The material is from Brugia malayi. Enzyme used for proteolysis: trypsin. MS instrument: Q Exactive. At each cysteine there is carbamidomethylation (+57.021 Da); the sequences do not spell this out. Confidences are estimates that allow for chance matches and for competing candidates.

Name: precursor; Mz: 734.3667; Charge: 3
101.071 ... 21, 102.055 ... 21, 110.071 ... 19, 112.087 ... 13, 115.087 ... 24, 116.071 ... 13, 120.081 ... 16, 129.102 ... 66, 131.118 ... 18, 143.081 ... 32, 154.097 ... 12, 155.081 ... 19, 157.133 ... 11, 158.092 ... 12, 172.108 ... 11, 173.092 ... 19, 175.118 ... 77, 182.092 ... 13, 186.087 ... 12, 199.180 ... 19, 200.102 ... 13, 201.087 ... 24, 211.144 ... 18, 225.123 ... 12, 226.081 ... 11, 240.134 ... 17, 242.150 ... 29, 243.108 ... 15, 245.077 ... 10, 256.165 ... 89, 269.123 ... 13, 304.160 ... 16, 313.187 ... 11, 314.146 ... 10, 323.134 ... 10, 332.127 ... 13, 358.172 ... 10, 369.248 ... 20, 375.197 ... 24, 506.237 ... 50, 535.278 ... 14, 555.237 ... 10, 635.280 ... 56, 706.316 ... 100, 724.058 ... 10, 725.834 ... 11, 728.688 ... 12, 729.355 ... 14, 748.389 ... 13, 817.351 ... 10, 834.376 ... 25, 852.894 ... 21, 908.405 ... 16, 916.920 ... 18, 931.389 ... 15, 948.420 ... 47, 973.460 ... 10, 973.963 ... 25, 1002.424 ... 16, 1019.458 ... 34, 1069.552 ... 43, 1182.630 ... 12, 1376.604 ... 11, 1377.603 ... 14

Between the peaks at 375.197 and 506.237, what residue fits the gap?
The peaks are 131.040 apart, matching methionine (M) with residue mass 131.040.

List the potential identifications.
AAILQAEKDELANQAEMAER (prob. 99%)

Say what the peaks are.
175.118 = y1; 304.160 = y2; 375.197 = y3; 506.237 = y4; 635.280 = y5; 706.316 = y6; 834.376 = y7; 948.420 = y8; 1019.458 = y9; 1376.604 = y12; 852.894 = y15^2+; 916.920 = y16^2+; 973.460 = y17^2+; 143.081 = b2; 256.165 = b3; 369.248 = b4; 1069.552 = b10; 535.278 = b10^2+; 1182.630 = b11; 748.389 = b14^2+; 158.092 = y1-17; 358.172 = y3-17; 817.351 = y7-17; 931.389 = y8-17; 1002.424 = y9-17; 908.405 = y16-17^2+; 115.087 = a2; 728.688 = p-17^3+; 172.108 = int QA-28; 173.092 = int AE-28; 186.087 = int AN; 200.102 = int QA; 201.087 = int AE; 242.150 = int LQ; 243.108 = int NQ; 245.077 = int DE; 313.187 = int LQA; 314.146 = int ANQ; 332.127 = int AEM; 101.071 = imm Q; 102.055 = imm E; 112.087 = imm R-17; 1377.603 = y12 iso1